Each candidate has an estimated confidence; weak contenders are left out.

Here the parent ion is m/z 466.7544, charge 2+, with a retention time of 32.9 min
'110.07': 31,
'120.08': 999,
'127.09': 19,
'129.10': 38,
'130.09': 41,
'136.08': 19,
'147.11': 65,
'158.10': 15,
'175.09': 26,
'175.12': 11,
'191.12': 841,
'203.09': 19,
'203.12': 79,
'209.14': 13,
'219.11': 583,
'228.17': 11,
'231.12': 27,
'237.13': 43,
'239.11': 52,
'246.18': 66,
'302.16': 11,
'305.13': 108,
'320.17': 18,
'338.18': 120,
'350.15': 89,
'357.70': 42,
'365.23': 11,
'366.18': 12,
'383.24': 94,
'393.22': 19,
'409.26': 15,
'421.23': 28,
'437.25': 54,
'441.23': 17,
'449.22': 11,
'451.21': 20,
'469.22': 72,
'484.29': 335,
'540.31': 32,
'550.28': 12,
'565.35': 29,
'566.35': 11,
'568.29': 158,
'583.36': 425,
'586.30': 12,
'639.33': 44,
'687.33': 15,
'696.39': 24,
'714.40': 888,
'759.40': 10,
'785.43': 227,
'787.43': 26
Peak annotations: y1 = 147.11, y2 = 246.18, y3 = 383.24, y4 = 484.29, y5 = 583.36, y6 = 714.40, y6++ = 357.70, y7 = 785.43, y7++ = 393.22, b2 = 219.11, b3 = 350.15, b4 = 449.22, b6 = 687.33, y1-H2O = 129.10, y1-NH3 = 130.09, y2-H2O = 228.17, y3-H2O = 365.23, y5-H2O = 565.35, y6-H2O = 696.39, a2 = 191.12, a4 = 421.23, int AM-CO = 175.09, int AM = 203.09, int MV-CO = 203.12, int HV-CO = 209.14, int MV = 231.12, int HV = 237.13, int TH = 239.11, int AMV = 302.16, int VTH-H2O = 320.17, int VTH = 338.18, int VTHV = 437.25, int MVTH = 469.22, immonium H = 110.07, immonium F = 120.08
Peptide: FAMVTHVK (confidence 99%)
Chemical formula: C43H69N11O10S
Theoretical neutral mass: 931.4950 Da
Matched intensity: 91%
Backbone bonds with an ion: 7 of 7
Protein match: Transformation/transcription domain-associated protein (TRRAP, Q9Y4A5)
Position in protein: 2536-2543
Residues whose order the peaks leave open: none

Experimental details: This sample is of Homo sapiens origin. Fragmentation was done with HCD.